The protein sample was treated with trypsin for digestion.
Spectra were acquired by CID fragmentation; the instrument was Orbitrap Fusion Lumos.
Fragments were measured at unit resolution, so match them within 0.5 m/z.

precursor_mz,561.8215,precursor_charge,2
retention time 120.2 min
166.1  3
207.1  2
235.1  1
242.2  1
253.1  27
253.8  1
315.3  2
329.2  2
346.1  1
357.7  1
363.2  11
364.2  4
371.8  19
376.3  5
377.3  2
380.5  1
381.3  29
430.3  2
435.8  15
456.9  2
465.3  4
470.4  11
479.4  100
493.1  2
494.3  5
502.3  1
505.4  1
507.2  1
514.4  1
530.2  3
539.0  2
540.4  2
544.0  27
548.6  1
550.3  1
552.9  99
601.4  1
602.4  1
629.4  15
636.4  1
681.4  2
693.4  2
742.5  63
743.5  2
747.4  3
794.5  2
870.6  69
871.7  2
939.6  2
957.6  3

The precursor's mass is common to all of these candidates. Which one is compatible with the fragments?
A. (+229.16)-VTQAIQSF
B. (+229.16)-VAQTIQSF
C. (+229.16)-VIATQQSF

Answer: A ((+229.16)-VTQAIQSF). b and y ions with a match: 12 for A, 10 for B and 9 for C.

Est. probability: 0.99
Peaks accounted for: y1+ (166.1); y2+ (253.1); y3-H2O+ (363.2); y3+ (381.3); y4+ (494.3); precursor-H2O++ (552.9); b4+ (629.4); b5+ (742.5); b5+ M+1 (743.5); b6+ (870.6); b6+ M+1 (871.7); b7+ (957.6)